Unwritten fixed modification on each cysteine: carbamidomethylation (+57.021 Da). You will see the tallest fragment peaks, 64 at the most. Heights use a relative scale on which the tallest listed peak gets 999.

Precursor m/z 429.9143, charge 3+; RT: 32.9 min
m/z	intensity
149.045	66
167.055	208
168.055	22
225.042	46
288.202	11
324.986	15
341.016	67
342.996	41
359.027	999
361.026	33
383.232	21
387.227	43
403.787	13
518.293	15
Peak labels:
y4 518.293
y2 288.202
Likeliest peptide: KADLQTLTELR
Est. probability: 0.60
Competing matches: something else, 0.40
Precursor neutral mass: 1286.721 Da

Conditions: The digest was prepared with trypsin. Fragmentation was carried out by HCD, with Q Exactive as the instrument.